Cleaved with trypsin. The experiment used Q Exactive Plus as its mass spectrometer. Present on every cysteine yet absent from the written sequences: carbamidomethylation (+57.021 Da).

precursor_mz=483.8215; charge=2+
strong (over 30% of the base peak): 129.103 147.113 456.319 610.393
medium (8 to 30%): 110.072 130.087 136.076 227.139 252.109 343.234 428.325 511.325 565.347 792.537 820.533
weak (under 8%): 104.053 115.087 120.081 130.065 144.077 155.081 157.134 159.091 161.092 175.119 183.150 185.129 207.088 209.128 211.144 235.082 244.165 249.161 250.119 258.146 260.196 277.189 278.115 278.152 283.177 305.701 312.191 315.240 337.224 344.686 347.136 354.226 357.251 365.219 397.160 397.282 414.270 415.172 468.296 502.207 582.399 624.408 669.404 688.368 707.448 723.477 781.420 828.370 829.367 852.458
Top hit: TIAPKIVPK (prob. 70%)
Assigned peaks: 129.10 [y1-H2O]; 130.09 [y1-NH3]; 147.11 [y1]; 227.14 [y2-NH3]; 244.17 [y2]; 343.23 [y3]; 365.22 [b4-H2O]; 456.32 [y4]; 511.33 [b5]; 624.41 [b6]; 723.48 [b7]; 792.54 [a8]; 820.53 [b8]
Another precursor seems to contribute: IASEPPPVR (2+), giving 175.12 [y1]; 185.13 [b2]; 468.30 [y4]; 565.35 [y5]; 781.42 [y7]; 852.46 [y8]